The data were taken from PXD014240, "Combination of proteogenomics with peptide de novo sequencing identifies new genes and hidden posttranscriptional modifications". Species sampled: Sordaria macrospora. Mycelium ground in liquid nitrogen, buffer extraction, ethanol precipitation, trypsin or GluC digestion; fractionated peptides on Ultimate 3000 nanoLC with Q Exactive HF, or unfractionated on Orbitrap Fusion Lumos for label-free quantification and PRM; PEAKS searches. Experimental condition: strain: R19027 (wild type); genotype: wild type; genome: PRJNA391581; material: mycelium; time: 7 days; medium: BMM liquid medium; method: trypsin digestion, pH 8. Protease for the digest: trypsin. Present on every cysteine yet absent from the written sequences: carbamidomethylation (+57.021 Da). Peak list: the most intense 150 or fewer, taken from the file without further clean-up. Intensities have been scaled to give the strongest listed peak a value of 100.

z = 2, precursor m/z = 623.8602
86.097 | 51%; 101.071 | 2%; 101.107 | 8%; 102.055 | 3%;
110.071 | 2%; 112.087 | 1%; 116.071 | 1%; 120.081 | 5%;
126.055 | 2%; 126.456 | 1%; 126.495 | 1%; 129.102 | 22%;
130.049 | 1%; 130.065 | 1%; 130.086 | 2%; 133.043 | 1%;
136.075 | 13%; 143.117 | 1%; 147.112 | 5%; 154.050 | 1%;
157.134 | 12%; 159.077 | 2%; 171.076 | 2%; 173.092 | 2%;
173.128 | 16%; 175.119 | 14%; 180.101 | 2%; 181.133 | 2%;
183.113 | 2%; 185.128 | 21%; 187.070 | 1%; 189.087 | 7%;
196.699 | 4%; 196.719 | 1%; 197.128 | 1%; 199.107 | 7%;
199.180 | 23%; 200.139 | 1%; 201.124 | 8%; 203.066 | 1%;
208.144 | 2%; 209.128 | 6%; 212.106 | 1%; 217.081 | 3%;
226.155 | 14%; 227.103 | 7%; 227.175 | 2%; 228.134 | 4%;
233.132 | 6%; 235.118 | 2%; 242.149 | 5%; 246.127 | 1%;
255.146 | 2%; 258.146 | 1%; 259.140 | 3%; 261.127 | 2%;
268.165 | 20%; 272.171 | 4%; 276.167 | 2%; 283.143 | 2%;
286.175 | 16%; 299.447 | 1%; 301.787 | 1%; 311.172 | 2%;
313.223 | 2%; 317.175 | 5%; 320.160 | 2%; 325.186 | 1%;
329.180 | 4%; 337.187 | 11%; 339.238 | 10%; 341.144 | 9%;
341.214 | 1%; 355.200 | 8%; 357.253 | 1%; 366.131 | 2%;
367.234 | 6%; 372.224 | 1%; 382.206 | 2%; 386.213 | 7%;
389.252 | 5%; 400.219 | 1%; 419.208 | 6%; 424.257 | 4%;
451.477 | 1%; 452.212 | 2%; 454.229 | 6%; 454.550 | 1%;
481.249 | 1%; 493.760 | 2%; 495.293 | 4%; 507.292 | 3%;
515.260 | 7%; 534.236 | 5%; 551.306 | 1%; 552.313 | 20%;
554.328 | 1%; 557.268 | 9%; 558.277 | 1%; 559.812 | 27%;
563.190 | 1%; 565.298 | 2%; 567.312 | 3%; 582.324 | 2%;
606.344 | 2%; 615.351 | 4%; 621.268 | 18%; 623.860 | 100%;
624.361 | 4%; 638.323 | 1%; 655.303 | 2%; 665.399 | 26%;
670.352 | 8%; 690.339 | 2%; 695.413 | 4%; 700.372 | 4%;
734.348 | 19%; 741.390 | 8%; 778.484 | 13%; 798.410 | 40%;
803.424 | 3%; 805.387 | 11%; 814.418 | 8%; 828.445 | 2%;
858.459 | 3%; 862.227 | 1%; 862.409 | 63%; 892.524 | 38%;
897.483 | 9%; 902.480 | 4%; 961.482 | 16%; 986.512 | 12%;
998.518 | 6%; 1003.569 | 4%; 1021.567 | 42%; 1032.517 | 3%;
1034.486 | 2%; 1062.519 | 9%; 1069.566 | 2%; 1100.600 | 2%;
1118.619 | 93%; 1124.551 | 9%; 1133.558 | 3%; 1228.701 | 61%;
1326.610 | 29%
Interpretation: KPENLLYLTR, 0.99
Mods: none
Chemical formula: C57H95N15O16
Calculated mass: 1245.7081 Da
Explained intensity: 44%
Bond coverage: 9 of 9
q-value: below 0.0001
Taxon: Sordaria macrospora
Specificity: one end was not made by the enzyme
Order not shown by the fragments: none
What each peak is:
86.097  imm L/I
101.107  a1
102.055  imm E
112.087  imm R-NH3
136.075  imm Y
175.119  y1
208.144  b2-H2O
209.128  b2-NH3
226.155  b2
259.140  y2-NH3
276.167  y2
337.187  b3-H2O
341.144  int. PEN
355.200  b3
372.224  y3-NH3
389.252  y3
452.212  b4-NH3
454.229  int. PENL
551.306  y9-NH3++
552.313  y4
554.328  a5
559.812  y9++
565.298  b5-NH3
567.312  int. PENLL
582.324  b5
615.351  parent-NH3++
623.860  parent++
624.361  parent++ iso1
665.399  y5
695.413  b6
778.484  y6
892.524  y7
1021.567  y8
1100.600  y9-H2O
1118.619  y9